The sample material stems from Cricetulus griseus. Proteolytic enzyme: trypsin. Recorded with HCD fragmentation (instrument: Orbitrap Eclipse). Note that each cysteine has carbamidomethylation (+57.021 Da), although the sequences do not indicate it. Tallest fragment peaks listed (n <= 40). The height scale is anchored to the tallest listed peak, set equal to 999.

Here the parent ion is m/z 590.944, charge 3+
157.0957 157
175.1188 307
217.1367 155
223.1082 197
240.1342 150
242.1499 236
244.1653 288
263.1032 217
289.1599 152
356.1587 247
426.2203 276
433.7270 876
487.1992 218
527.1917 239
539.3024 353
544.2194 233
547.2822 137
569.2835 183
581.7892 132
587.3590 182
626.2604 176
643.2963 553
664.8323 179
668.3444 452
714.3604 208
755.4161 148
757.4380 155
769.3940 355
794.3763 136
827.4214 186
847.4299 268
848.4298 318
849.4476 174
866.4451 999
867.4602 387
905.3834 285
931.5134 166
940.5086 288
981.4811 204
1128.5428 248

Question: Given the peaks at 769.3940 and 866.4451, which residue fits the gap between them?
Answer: Delta = 97.0511; match: proline (P) (residue mass 97.0528).

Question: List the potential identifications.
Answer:
- PSGNMGVFDPTEIHNR (secure)

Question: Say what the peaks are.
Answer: [(175.1188, "y1"), (289.1599, "y2"), (426.2203, "y3"), (539.3024, "y4"), (668.3444, "y5"), (769.3940, "y6"), (866.4451, "y7"), (433.7270, "y7(2+)"), (981.4811, "y8"), (1128.5428, "y9"), (356.1587, "b4"), (487.1992, "b5"), (544.2194, "b6"), (643.2963, "b7"), (905.3834, "b9"), (848.4298, "y7-H2O"), (527.1917, "b6-NH3"), (626.2604, "b7-NH3"), (157.0957, "a2"), (263.1032, "int. FD")]

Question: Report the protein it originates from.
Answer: Protein cornichon homolog 4 isoform X2 (Cnih4, A0A9J7G2Q8), residues 89 to 104.

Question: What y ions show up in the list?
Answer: y1, y2, y3, y4, y5, y6, y7, y8 and y9.

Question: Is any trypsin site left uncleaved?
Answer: Count: 0.

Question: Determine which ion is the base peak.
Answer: Assignment for m/z 866.4451: y7, i.e. the last 7 residues (PTEIHNR), charge 1+.